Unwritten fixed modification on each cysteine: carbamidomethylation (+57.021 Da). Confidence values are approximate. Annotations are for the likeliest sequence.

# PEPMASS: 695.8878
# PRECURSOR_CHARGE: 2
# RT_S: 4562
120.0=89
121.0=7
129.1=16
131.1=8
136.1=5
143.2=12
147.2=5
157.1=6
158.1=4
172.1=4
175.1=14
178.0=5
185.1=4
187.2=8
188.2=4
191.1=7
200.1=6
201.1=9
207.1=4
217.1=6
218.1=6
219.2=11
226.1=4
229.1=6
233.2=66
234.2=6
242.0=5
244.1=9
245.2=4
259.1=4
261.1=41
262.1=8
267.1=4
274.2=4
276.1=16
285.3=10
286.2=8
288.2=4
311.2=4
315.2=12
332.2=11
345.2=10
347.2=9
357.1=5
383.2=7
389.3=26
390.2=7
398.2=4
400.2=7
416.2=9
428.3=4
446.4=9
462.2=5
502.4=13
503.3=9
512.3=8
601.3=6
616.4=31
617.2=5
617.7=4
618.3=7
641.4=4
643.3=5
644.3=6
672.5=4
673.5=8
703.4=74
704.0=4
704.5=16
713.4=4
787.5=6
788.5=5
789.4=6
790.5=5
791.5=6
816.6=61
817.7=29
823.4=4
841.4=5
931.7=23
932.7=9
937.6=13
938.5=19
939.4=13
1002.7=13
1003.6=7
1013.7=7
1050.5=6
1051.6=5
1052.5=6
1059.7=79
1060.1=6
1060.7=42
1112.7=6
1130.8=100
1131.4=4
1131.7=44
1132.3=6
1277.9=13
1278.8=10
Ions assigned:
ion	m/z
y1	175.1
y2	288.2
y3	345.2
y4	446.4
y6	616.4
y7	703.4
y8	816.6
y9	931.7
y10	1002.7
y11	1059.7
y12	1130.8
y13	1277.9
b2	261.1
b3	332.2
b4	389.3
y1-H2O	157.1
y4-H2O	428.3
y12-H2O	1112.7
a2	233.2
Imm-F	120.0
b4 isotope	390.2
y8 isotope	817.7
y9 isotope	932.7
y10 isotope	1003.6
y13 isotope	1278.8
Best candidate: IFAGADLSGITGIR
Estimated confidence: confident, 99%
Precursor error: -0.4 ppm
Intensity explained: 56%

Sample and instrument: Peptides were generated by digestion with trypsin. These are HCD spectra. Fragment tolerance: 0.5 m/z.